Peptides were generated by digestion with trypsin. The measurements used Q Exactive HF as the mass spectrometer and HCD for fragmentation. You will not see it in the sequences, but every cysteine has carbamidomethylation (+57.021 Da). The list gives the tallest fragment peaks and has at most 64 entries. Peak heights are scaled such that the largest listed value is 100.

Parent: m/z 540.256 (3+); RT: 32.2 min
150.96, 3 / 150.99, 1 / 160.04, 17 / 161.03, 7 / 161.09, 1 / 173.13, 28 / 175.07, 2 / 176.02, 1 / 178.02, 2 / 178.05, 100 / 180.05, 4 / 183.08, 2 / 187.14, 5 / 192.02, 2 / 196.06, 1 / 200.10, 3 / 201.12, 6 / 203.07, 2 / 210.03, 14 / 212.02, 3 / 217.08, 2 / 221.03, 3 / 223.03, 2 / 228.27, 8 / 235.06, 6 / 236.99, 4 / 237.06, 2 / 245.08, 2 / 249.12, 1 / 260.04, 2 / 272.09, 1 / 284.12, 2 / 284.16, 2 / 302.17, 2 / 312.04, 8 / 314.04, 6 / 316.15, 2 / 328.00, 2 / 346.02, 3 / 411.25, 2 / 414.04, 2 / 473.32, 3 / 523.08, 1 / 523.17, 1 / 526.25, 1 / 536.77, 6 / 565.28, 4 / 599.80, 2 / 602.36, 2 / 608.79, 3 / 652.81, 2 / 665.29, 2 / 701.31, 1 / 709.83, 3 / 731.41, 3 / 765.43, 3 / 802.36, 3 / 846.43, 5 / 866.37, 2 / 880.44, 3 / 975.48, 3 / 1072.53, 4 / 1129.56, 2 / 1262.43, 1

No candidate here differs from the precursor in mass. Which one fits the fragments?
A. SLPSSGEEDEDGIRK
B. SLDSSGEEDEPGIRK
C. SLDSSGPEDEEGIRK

C
A count of matched b and y ions gives 3 for A, 9 for B and 13 for C.

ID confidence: 99%
Peak annotations: 173.13 a2+ | 201.12 b2+ | 284.12 internal GPE | 316.15 b3+ | 473.32 y4+ | 536.77 y9++ | 565.28 y10++ | 599.80 y11-H2O++ | 602.36 y5+ | 608.79 y11++ | 701.31 y13-NH3++ | 709.83 y13++ | 731.41 y6+ | 846.43 y7+ | 975.48 y8+ | 1072.53 y9+ | 1129.56 y10+